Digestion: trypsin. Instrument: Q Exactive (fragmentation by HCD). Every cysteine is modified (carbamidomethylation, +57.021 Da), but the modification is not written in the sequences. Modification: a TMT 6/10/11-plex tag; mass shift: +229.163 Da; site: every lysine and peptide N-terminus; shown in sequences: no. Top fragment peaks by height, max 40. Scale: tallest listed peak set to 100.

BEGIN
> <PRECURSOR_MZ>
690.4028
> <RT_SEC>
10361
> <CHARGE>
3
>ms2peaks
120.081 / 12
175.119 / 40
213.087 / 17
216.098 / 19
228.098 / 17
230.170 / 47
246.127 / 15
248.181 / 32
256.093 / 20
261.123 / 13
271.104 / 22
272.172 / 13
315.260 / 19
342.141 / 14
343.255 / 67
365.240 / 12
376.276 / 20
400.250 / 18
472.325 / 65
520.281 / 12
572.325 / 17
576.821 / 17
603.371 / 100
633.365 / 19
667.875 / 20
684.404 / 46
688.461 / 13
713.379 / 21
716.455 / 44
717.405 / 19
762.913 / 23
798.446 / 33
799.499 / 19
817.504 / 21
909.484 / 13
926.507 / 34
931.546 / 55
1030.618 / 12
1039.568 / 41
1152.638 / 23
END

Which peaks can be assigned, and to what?
175.12 y1, 213.09 internal-PD, 216.10 internal-TN, 230.17 cleaved tag, 261.12 internal-PY, 315.26 a1, 343.26 b1, 472.33 y4, 603.37 b3, 684.40 y6, 688.46 a4, 716.46 b4, 798.45 y7, 799.50 b5-H2O, 817.50 b5, 909.48 y8-NH3, 926.51 y8, 931.55 b6, 1030.62 b7

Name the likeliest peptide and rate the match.
- IPYITNVLQNPDLALR 0.99

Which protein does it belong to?
Clathrin heavy chain 1 (CLTC, Q00610), residues 335 to 350.